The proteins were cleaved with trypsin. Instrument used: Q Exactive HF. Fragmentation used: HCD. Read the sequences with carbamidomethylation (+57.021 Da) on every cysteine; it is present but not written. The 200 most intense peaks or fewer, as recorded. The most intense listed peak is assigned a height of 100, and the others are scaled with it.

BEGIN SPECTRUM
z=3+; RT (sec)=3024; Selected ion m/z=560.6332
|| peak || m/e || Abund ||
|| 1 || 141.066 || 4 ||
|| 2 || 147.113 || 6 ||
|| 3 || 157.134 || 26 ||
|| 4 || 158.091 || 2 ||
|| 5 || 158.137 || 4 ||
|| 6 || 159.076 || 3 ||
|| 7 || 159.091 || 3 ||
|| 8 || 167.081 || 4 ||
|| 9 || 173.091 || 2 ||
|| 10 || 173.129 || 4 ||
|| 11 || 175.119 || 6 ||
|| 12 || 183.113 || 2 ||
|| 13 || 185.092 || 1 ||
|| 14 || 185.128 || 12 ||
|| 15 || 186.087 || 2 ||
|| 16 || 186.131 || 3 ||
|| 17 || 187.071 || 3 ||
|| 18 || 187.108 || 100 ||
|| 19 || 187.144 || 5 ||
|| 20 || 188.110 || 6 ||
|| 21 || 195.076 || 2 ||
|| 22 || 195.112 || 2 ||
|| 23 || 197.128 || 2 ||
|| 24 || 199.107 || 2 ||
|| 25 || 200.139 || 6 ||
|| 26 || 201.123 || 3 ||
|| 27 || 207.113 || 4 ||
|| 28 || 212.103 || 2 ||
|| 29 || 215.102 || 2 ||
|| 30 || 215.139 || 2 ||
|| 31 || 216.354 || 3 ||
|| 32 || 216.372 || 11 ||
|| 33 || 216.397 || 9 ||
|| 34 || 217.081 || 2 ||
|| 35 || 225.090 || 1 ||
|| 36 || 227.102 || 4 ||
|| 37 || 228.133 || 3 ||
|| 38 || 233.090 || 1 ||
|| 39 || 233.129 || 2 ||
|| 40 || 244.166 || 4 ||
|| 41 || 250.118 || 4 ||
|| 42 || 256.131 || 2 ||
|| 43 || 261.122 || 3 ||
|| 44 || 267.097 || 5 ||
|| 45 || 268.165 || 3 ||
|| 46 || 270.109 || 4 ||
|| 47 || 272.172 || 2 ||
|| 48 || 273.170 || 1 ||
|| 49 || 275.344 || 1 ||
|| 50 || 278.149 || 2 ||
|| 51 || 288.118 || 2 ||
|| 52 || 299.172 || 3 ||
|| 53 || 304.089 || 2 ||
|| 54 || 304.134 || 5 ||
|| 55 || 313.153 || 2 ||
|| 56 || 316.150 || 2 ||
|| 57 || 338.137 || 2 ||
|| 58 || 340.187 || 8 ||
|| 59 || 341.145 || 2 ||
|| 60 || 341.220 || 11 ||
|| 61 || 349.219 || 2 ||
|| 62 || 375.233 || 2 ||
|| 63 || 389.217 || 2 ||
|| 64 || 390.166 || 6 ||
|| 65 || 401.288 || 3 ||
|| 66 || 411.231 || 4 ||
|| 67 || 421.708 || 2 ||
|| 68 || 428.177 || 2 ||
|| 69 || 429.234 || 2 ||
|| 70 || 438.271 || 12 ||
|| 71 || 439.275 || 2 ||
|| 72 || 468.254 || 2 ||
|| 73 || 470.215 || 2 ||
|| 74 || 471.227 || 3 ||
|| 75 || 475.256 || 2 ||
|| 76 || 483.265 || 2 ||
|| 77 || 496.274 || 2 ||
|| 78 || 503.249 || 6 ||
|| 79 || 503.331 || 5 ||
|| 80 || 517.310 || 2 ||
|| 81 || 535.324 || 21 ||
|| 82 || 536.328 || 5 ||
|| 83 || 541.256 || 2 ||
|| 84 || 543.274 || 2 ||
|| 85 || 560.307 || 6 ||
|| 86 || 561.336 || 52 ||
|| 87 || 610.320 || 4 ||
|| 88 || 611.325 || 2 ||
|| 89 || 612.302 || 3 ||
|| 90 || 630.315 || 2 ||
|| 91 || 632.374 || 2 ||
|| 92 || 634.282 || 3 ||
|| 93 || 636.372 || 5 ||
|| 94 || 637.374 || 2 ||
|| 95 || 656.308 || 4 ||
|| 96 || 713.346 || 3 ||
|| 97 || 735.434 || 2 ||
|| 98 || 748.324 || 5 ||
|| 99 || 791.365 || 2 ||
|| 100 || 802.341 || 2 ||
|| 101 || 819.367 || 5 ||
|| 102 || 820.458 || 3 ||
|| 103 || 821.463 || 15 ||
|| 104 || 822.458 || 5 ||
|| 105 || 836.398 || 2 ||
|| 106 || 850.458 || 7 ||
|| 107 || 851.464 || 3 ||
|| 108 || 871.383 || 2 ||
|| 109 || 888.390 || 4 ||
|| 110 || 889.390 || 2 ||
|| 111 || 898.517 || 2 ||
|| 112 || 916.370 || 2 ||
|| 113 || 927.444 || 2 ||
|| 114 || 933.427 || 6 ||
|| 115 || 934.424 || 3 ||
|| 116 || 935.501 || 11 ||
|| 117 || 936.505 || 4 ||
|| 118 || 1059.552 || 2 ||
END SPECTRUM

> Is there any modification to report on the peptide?
No, there is none to report.

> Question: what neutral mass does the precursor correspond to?
1678.878 Da = 3 × (m/z − 1.00728).

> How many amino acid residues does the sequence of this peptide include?
Peptide length = 17 residues.

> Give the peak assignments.
y1 147.11
a2 159.08
b2 187.07
y2 244.17
y5²⁺ 268.17
b3-H2O 270.11
b3 288.12
b4-H2O 341.15
y3 341.22
b5-H2O 428.18
y4 438.27
y4 isotope 439.28
y5 535.32
y5 isotope 536.33
b7-H2O 612.30
b7 630.32
y6 636.37
y6 isotope 637.37
b8-H2O 713.35
y7 735.43
y8 850.46
y8 isotope 851.46
b10-H2O 927.44

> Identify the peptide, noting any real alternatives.
ADTASALTVDVTPPPPK
How sure: firm

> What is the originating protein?
Golgi reassembly stacking protein 2 (GORASP2, A0A3Q1MS08), residues 434 to 450.

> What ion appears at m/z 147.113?
m/z 147.113 is identified as y1, representing the last residue (K), charge 1+.

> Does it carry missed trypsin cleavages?
No missed cleavages.

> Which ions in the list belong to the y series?
y1, y2, y3, y4, y5, y6, y7 and y8.